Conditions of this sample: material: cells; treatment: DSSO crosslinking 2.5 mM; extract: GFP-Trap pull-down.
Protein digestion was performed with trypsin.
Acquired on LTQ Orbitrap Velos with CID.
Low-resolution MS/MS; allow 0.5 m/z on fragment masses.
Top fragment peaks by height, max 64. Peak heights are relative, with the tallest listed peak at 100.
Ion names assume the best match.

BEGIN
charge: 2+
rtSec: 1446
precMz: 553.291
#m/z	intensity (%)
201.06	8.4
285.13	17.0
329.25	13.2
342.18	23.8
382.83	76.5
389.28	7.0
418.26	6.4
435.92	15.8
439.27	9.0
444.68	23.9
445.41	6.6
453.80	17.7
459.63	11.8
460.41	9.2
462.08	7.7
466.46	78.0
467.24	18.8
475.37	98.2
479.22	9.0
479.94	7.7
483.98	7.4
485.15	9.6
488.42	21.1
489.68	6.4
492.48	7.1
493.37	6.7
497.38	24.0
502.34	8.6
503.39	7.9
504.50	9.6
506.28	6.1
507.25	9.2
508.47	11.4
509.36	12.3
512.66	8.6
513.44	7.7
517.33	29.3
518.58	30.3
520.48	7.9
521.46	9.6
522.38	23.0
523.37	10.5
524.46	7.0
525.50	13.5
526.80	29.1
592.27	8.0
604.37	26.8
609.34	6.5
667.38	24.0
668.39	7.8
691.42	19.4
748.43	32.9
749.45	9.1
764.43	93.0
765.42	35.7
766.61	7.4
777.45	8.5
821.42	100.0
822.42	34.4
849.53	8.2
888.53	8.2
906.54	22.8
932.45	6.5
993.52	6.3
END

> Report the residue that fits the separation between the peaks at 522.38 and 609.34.
Observed difference: 86.96. Matching residue: serine (S). Residue mass: 87.03.

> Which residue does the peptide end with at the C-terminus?
Residue: arginine (R).

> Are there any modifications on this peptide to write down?
No, nothing to report.

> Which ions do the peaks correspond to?
y4 = 522.38, y5 +S = 609.34, y7 +PA = 777.45, y7++ = 389.28, y9++ +DG = 475.37, b3 +RDG = 329.25, b5 +PA = 497.38, y5-NH3 = 592.27, y9-NH3 = 932.45, b5-H2O = 479.22, b9++ or y9-H2O++ = 466.46, y4 M+1 = 523.37

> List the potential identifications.
- RDGPASFSLR [good]